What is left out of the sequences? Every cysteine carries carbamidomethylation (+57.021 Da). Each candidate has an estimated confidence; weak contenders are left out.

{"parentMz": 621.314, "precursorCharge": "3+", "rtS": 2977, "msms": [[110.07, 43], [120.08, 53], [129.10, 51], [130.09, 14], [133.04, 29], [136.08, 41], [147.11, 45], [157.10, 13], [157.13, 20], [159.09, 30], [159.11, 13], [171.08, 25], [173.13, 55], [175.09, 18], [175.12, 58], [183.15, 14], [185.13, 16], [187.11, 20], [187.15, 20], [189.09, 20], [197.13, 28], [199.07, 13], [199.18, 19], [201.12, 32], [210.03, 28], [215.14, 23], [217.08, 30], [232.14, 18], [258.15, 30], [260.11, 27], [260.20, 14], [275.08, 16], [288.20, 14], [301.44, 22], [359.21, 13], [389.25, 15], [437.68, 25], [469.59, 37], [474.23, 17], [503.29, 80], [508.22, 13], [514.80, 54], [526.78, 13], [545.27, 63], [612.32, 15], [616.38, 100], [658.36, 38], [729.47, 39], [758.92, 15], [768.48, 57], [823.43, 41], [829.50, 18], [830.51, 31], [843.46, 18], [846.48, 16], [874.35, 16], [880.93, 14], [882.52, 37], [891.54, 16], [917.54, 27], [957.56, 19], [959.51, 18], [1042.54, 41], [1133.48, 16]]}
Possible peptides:
1. TDEDREQASTLINTLR (confidence 99%)
Monoisotopic mass: 1860.9177 Da
Explained intensity: 30%
Bond coverage: 12 of 15
Protein match: Eukaryotic translation initiation factor 4 gamma 2 (eif4g2b, A0A8M1N4J3)
Location: 585-600
Organism: Danio rerio
Peak identities: 175.12 -> y1, 189.09 -> a2, 199.07 -> b2-H2O, 217.08 -> b2, 288.20 -> y2, 389.25 -> y3, 437.68 -> b7++, 503.29 -> y4, 616.38 -> y5, 729.47 -> y6, 758.92 -> y13++, 823.43 -> y14++, 830.51 -> y7, 874.35 -> b7, 880.93 -> y15++, 917.54 -> y8, 1133.48 -> b10

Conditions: Organism: Danio rerio. Digest: trypsin. Instrument: Q Exactive HF, HCD.